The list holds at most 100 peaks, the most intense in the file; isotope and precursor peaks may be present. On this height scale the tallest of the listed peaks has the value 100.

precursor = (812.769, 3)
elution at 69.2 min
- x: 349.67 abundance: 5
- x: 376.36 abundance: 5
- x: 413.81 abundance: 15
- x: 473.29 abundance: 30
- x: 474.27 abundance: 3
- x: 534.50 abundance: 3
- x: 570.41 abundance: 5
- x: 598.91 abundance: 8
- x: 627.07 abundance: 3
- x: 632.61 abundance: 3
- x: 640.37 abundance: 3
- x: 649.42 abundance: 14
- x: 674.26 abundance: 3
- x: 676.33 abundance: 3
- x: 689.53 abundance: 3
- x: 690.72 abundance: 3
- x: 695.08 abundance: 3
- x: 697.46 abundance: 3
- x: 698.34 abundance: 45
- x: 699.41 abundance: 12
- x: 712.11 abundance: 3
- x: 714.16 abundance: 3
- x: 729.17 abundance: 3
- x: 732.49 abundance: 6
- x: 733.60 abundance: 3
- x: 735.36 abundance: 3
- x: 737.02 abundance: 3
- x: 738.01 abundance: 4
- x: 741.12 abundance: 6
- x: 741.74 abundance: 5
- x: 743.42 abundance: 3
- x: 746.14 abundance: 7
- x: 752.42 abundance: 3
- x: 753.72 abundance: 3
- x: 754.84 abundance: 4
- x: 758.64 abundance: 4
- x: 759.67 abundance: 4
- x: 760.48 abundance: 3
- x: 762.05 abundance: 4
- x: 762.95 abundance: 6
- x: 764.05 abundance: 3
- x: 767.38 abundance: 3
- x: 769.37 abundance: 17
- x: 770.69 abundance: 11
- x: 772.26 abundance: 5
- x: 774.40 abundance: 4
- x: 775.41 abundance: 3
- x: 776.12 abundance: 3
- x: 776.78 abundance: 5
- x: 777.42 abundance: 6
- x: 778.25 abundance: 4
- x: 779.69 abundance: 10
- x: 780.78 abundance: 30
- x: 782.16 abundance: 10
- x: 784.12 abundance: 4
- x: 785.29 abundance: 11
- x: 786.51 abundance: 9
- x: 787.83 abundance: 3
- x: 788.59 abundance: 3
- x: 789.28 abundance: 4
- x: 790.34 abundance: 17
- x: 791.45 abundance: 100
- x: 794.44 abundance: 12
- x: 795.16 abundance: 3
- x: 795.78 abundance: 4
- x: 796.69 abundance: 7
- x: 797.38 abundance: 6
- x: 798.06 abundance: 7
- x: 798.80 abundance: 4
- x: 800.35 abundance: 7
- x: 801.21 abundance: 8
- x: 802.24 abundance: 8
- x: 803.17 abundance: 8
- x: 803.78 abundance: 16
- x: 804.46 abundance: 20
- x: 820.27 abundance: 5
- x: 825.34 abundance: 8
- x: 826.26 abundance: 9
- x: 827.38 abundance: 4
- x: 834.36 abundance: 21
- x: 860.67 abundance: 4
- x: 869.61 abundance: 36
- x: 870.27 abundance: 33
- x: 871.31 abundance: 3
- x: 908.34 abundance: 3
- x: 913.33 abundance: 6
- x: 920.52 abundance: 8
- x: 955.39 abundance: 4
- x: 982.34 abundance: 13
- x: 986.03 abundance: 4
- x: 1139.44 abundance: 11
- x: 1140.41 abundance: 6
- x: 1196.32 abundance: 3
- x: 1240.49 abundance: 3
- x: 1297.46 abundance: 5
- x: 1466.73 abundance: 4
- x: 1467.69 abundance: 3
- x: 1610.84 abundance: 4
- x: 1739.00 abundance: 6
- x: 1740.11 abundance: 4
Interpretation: (+229.16)-RPEVDSPGETPSWAPQPK(+229.16) - 99%
Formula: C103[13C]8H172N26[15N]2O33
Matched intensity: 33%
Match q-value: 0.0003
Observed mass: 2435.285 Da
Order taken from the database: R1-D5, P7-E9, P11-S12, P15-Q16, P17-K18
Assignments: y4 at 698.34, b14(2+) at 869.61, y2 at 473.29, b13(2+) at 834.36, y5 at 769.37, b5(2+) at 413.81, b10(2+) at 649.42, b16(2+) at 982.34, y4 M+1 at 699.41, y8 at 1139.44, b5 at 826.26, b13-H2O(2+) at 825.34, b9(2+) at 598.91, y8 M+1 at 1140.41, b6 at 913.33, b10 at 1297.46, y13 at 1610.84, b5 M+1 at 827.38, y6 at 955.39, y2 M+1 at 474.27, y9 at 1240.49

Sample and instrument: Sampled organism(s): Homo sapiens. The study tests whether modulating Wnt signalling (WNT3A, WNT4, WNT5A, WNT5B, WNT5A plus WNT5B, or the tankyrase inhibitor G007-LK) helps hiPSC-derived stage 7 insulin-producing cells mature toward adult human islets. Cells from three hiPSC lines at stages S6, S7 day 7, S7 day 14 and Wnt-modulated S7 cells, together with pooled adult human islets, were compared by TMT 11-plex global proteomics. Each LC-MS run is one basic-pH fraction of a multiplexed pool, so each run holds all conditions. Sample details: run type: fraction series; material: hiPSC-derived pancreatic endocrine cells and adult pancreatic islets (mixed in TMT pool); extract: basic pH reversed-phase peptide fraction. The protein sample was treated with trypsin for digestion. MS instrument: Orbitrap Fusion | fragmentation: CID. MS2 resolution: low (0.5 m/z tolerance).